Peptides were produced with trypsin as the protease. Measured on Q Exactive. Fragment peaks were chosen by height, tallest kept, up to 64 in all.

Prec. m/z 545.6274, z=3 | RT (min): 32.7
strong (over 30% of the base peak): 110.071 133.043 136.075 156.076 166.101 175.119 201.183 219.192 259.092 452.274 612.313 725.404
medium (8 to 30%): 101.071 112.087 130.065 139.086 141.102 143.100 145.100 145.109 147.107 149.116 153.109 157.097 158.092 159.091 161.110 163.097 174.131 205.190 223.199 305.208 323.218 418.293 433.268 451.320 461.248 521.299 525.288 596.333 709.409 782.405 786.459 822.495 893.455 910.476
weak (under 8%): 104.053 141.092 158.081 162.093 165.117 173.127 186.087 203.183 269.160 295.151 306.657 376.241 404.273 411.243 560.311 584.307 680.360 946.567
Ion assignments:
  175.119 y1 +R
  411.243 y3 +VH
  525.288 y4 +N
  452.274 b1 +[iTRAQ8plex]-F
  612.313 b2 +C[Carbamidomethyl]
  725.404 b3 +L
  782.405 b4 +G
  910.476 b5 +Q
  158.092 y1-17
  295.151 y2-17
  893.455 b5-17
  584.307 a2
  101.071 Imm-Q
  110.071 Imm-H
  112.087 Imm-R-17
  133.043 Imm-C(cam)
Hits:
#1 [iTRAQ8plex]-FC[Carbamidomethyl]LGQLSNVHR, 0.99
PTMs: an iTRAQ 8-plex tag on the N-terminus and carbamidomethylation on C2 | Formula: C64[13C]7H115N22[15N]O19S | Monoisotopic mass: 1633.8665 Da | Backbone bonds with an ion: 8 of 10 | Order not shown by the fragments: L6-S7, V9-H10